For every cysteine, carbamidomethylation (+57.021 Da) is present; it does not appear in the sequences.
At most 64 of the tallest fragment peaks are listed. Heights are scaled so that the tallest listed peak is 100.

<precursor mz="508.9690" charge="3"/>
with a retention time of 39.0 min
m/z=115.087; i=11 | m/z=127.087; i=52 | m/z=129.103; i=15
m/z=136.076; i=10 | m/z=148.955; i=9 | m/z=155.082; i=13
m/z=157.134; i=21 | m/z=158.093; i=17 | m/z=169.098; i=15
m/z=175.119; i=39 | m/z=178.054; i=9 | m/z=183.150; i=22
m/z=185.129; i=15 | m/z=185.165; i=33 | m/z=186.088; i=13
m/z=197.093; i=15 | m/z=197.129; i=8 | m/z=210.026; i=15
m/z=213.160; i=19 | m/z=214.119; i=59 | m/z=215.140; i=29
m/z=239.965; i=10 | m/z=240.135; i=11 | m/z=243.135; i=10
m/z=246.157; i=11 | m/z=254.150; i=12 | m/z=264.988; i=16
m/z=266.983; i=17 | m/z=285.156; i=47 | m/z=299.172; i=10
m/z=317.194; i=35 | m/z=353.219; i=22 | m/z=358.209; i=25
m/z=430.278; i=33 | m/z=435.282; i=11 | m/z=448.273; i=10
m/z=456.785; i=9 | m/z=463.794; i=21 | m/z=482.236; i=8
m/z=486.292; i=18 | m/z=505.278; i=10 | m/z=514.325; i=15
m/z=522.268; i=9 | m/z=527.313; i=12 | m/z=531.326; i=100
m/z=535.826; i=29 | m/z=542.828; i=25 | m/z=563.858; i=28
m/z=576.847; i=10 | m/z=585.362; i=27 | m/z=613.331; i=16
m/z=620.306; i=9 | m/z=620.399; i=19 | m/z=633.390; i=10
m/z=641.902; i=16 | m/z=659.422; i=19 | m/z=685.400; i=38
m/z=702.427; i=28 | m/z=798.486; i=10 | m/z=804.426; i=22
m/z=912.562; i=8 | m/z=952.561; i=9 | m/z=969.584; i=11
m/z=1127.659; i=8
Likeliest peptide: VNAISAGPIK(+43.01)TLAAR (strong)
Chemical formula: C66H117N21O20 | Precursor mass error: +4.5 ppm | Bond coverage: 11 of 14 | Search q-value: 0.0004 | Protein: Enoyl-[acyl-carrier-protein] reductase [NADH] (fabI, A0A0S4KR41) | Neutral mass: 1523.885 Da | Stretches of unproven order: V1-N2, S5-A6, P8-I9
Fragment annotation:
531.33 y5
214.12 b2
285.16 b3
175.12 y1
685.40 y6-NH3
317.19 y3
430.28 y4
702.43 y6
158.09 y1-NH3
613.33 b7
197.09 b2-NH3
969.58 y9
246.16 y2
299.17 int. NAI
448.27 y8-NH3 2+
798.49 y7-NH3
456.79 y8 2+
952.56 y9-NH3
1127.66 y11
912.56 y8

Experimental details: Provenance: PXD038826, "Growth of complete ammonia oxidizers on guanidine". The sample analysed here came from Candidatus Nitrospira inopinata. The protease here was trypsin. Instrument: Q Exactive HF (fragmentation by HCD).